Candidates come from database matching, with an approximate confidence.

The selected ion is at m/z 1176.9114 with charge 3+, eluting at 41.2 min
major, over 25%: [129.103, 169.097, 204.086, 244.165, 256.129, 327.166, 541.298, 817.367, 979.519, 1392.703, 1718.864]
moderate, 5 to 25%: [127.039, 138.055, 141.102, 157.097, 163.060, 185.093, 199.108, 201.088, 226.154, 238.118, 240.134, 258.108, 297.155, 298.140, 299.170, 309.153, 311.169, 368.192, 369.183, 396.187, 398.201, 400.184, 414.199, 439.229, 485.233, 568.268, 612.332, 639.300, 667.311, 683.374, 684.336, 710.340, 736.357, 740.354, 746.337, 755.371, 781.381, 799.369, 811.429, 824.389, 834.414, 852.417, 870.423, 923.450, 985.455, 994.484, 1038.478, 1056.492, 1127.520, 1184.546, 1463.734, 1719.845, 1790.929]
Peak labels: 244.165 y2 +PK, 541.298 y5 +PAE, 612.332 y6 +A, 683.374 y7 +A, 811.429 y9 +GA, 979.519 y11 +PA, 1392.703 y15, 1463.734 y16 +A, 1718.864 y19 +PSA, 746.337 b7, 817.367 b8 +A, 985.455 b10 +PA, 1056.492 b11 +A, 1127.520 b12 +A, 1184.546 b13 +G, 870.423 b19^2, 129.103 y1-H2O, 226.154 y2-H2O, 256.129 b3-NH3, 485.233 b5-NH3, 400.184 b8-H2O^2, 1038.478 b11-H2O, 141.102 internal AP-CO, 157.097 internal PS-CO, 169.097 internal AP, 185.093 internal PS, 199.108 internal PT, 201.088 internal AE, 240.134 internal APA, 258.108 internal GAE, 297.155 internal QPA, 298.140 internal PAE, 311.169 internal APAA, 327.166 internal APSA, 368.192 internal PAAAG, 414.199 internal PTSQ, 439.229 internal PAAAGA
Suggested sequence: SGKQTEDAPAAAGAEAANVAPSAAPTSQPAGAAAPAEPK
Certainty: highly likely, 90%
Next best: none found
Modifications: none
Theoretical neutral mass: 3527.7128 Da
Mass error: -0.1 ppm
Intensity explained: 70%
Bond coverage: 16 of 38
Source protein: Actin cytoskeleton protein (VIP1), putative (NFIA_085450, A1DGT4)
Location: 226-264
Residues whose order the peaks leave open: S1-D7, P9-A10, A14-V19, P21-A23, P25-Q28, P29-A30, G31-A32, P35-E37, P38-K39

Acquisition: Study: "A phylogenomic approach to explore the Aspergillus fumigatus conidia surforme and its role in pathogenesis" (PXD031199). Protein cleavage by trypsin. Instrument = Q Exactive HF.